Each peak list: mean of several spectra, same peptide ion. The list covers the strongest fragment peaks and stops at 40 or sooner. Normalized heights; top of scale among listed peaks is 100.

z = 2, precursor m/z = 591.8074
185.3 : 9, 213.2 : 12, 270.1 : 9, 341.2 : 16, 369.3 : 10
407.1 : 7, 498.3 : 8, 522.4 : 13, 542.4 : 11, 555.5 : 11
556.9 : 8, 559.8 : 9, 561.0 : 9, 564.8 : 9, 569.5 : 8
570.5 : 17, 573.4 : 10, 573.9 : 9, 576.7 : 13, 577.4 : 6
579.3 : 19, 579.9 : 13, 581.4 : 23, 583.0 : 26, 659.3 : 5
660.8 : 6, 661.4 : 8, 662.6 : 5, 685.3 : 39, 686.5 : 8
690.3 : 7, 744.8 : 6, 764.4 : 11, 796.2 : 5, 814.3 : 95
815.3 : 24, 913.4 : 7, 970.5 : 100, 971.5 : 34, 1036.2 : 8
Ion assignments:
* 407.1 = y3 +IM[+15.9949]K
* 522.4 = y4 +D
* 685.3 = y5 +Y
* 814.3 = y6 +E
* 913.4 = y7 +V
* 970.5 = y8 +G
* 542.4 = y9^2 +L
* 213.2 = b2 +VL
* 270.1 = b3 +G
* 369.3 = b4 +V
* 498.3 = b5 +E
* 661.4 = b6 +Y
* 796.2 = y6-H2O
* 185.3 = a2
* 341.2 = a4
* 583.0 = precursor-H2O^2
* 815.3 = y6 M+1
* 971.5 = y8 M+1
Candidate peptides: {"VLGVEYDIM[+15.9949]K": "99%"}
PTMs: oxidation on M9
Share of listed intensity explained: 66%
Protein match: Mitochondrial inner membrane protease subunit 2 (SPBC336.13c, Q9UST2)
Residues the ladder does not order: I8-K10

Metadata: Source organism: Schizosaccharomyces pombe. Fragmentation technique: CID. The fragment scans are low resolution (about ±0.5 m/z).